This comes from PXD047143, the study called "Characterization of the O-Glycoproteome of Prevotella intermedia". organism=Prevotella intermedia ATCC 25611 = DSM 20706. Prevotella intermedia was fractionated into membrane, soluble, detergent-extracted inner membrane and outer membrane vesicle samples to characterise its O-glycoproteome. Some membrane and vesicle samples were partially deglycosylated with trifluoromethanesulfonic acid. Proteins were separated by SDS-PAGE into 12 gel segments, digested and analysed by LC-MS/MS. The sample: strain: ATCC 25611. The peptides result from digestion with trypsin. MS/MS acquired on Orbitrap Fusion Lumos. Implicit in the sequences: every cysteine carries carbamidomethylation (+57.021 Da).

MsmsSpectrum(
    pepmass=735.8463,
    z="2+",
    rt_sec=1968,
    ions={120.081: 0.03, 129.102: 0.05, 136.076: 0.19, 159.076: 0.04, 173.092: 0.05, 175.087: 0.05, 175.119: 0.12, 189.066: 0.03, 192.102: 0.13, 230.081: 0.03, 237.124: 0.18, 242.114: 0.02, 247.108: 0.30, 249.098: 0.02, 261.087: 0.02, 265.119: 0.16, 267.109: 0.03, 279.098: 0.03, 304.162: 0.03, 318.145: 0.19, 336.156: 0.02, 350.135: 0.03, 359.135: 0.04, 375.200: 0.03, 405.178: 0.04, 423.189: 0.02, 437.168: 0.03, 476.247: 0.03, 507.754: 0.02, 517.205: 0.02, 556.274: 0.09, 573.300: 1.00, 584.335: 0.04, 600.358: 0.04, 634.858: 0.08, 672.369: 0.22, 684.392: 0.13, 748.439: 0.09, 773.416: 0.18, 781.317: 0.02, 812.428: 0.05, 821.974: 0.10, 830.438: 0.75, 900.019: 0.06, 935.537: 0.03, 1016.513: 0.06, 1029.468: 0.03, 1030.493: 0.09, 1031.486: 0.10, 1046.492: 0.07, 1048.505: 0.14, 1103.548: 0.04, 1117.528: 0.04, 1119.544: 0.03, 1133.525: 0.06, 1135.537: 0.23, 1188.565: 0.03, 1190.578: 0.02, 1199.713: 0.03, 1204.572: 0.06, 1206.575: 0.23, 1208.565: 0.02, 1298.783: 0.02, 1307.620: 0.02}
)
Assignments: {"immonium Y": 136.076, "int(AS)": 159.076, "int(TA)": 173.092, "y1": 175.119, "a2": 237.124, "b2-18": 247.108, "b2": 265.119, "y2": 304.162, "b3-18": 318.145, "b3": 336.156, "y3": 375.200, "b4-18": 405.178, "b4": 423.189, "y4": 476.247, "y5-17": 556.274, "y5": 573.300, "y6": 672.369, "y7": 773.416, "b7-18": 781.317, "y8-18": 812.428, "y8": 830.438, "y9-18": 1030.493, "y9-17": 1031.486, "y9": 1048.505, "y10-18": 1117.528, "y10": 1135.537, "y11-18": 1188.565, "y11": 1206.575, "y12": 1307.620}
Possible identities:
1. YTASW(diox)GTVPTAER (probable)
Chemical formula: C64H95N17O23 | Monoisotopic mass: 1469.6787 Da | Precursor mass error: -0.4 ppm | Share of listed intensity explained: 74% | Bond coverage: 12 of 12 | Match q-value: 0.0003 | From protein: Uncharacterized protein (CTM46_00960, A0A2D3LHS0) | Location: 353-365 | Organism: Prevotella intermedia | Measured neutral mass: 1469.678 Da